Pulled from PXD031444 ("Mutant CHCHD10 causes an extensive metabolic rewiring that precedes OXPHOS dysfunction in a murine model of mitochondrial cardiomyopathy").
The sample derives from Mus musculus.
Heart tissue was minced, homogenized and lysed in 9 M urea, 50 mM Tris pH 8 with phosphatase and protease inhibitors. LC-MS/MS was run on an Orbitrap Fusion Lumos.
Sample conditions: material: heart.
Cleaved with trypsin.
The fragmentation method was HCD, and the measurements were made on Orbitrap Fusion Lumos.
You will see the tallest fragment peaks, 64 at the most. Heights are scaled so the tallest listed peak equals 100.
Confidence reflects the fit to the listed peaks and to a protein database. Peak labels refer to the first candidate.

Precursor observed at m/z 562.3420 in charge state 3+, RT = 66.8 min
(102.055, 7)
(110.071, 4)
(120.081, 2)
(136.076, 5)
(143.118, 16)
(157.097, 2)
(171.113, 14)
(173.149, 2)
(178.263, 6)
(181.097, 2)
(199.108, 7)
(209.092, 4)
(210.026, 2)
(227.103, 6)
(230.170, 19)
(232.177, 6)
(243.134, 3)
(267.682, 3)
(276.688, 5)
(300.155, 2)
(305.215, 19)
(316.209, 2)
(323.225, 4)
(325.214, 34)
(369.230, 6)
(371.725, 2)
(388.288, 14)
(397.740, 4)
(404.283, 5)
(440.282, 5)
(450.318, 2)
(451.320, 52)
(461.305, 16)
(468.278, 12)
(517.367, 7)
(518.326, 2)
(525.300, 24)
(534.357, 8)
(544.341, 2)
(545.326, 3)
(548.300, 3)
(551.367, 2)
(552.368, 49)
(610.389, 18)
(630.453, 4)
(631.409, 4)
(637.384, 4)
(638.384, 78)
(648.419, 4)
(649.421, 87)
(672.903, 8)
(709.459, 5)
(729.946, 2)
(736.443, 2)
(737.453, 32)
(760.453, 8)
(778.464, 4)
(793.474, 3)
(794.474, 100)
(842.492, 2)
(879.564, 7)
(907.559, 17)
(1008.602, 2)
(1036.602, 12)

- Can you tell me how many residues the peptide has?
  10 amino acid residues.

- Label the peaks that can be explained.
    451.32 y1 +K(tmtpro)
  552.37 y2 +T
  276.69 y2^2
  649.42 y3 +P
  325.21 y3^2
  778.46 y4 +E
  468.28 b1 +(tmtpro)-Y
  525.30 b2 +G
  638.38 b3 +L
  737.45 b4 +V
  794.47 b5 +G
  907.56 b6 +L
  1036.60 b7 +E
  534.36 y2-18
  267.68 y2-18^2
  631.41 y3-18
  316.21 y3-18^2
  760.45 y4-18
  440.28 a1
  610.39 a3
  709.46 a4
  879.56 a6
  1008.60 a7
  143.12 int GL-28
  157.10 int VG
  171.11 int GL
  181.10 int PT-18
  199.11 int PT
  209.09 int EP-18
  227.10 int EP
  243.13 int LE
  300.16 int GLE
  102.06 imm(E)
  136.08 imm(Y)
  305.22 intact tag

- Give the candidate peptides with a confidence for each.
  (tmtpro)-YGLVGLEPTK(tmtpro)
P(correct): 99%

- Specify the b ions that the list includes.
  b1, b2, b3, b4, b5, b6 and b7.

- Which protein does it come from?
  SPRY domain-containing protein 4 (Spryd4, Q91WK1), residues 54 to 63.

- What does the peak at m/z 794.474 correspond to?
  Peak m/z 794.474 -> b5: the first 5 residues (YGLVG), charge 1+.

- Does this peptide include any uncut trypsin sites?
  Missed sites: 0.